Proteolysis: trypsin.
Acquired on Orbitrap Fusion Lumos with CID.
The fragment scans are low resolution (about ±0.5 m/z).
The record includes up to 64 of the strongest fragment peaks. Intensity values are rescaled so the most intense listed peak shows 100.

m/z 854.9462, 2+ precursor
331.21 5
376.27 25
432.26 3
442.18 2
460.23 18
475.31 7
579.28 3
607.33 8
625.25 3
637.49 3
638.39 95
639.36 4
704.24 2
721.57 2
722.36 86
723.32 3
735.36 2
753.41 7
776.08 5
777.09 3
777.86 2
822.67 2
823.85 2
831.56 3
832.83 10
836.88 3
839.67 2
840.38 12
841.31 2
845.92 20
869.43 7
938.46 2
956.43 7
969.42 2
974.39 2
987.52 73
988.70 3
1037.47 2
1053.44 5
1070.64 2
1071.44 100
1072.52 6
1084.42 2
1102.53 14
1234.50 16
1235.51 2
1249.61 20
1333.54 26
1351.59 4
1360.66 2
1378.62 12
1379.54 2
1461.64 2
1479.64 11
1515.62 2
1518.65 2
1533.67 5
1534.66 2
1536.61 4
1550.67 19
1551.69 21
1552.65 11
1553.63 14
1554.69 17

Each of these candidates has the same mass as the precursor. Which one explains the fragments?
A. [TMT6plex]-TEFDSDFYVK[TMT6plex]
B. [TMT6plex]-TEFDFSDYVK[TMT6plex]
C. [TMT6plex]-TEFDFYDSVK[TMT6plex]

B fits best. Matched b and y ion counts: 15 for A, 19 for B and 15 for C.

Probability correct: 0.99
Identified fragments:
* 331.21 = b_1
* 376.27 = y_1
* 432.26 = a_2
* 442.18 = b_2-H2O
* 460.23 = b_2
* 475.31 = y_2
* 579.28 = a_3
* 607.33 = b_3
* 625.25 = y_8^2
* 638.39 = y_3
* 639.36 = y_3+i
* 722.36 = b_4
* 723.32 = b_4+i
* 735.36 = y_4-H2O
* 753.41 = y_4
* 840.38 = y_5
* 841.31 = y_5+i
* 845.92 = precursor-H2O^2
* 869.43 = b_5
* 938.46 = b_6-H2O
* 956.43 = b_6
* 987.52 = y_6
* 988.70 = y_6+i
* 1053.44 = b_7-H2O
* 1071.44 = b_7
* 1072.52 = b_7+i
* 1102.53 = y_7
* 1234.50 = b_8
* 1235.51 = b_8+i
* 1249.61 = y_8
* 1333.54 = b_9
* 1360.66 = y_9-H2O
* 1378.62 = y_9
* 1379.54 = y_9+i